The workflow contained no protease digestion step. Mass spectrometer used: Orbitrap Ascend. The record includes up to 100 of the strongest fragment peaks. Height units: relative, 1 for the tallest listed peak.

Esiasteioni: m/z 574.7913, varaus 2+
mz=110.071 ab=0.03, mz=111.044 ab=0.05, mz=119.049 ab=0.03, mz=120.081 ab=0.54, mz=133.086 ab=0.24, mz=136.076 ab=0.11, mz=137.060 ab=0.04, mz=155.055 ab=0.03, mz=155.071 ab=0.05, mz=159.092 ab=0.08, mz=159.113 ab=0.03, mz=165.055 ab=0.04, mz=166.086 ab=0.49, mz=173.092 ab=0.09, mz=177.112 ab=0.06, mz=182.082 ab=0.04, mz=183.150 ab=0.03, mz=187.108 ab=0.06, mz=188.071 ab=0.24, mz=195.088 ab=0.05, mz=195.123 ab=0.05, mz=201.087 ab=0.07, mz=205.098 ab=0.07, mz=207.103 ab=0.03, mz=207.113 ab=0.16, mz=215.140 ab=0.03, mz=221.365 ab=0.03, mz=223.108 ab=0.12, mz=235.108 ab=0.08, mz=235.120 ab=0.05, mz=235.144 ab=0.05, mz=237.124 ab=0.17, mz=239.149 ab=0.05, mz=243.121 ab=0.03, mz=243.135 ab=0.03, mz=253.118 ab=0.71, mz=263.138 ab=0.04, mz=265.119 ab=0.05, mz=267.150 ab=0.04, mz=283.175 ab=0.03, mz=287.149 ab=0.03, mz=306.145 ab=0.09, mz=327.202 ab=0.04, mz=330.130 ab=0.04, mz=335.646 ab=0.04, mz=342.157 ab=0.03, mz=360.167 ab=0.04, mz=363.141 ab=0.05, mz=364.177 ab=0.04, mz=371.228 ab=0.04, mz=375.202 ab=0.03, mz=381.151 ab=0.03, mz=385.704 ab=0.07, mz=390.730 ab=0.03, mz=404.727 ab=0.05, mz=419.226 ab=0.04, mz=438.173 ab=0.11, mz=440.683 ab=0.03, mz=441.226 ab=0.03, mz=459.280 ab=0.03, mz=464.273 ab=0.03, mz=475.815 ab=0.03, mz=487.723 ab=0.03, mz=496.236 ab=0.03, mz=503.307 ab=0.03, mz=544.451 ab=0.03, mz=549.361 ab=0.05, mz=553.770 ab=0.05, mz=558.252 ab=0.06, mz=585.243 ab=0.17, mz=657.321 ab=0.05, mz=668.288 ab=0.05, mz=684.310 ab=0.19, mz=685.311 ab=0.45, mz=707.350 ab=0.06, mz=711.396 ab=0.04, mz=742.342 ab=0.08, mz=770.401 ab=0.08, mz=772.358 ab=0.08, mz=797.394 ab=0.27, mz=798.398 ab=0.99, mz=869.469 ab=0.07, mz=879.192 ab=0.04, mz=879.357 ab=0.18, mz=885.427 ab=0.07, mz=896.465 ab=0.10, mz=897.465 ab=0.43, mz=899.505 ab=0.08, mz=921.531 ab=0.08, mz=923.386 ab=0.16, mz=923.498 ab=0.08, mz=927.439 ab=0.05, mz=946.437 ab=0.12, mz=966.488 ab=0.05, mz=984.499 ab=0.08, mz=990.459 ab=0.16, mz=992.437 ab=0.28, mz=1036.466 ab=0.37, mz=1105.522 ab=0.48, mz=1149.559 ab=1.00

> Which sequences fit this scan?
NEHGFVLVSF
Est. probability: 0.99

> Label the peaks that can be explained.
110.071	Imm-H
120.081	Imm-F
166.086	y1
235.108	y2-H2O
253.118	y2
342.157	HGF internal
363.141	b3-H2O
381.151	b3
438.173	b4
441.226	HGFV internal
585.243	b5
684.310	b6
797.394	b7
896.465	b8

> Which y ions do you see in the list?
y1 and y2.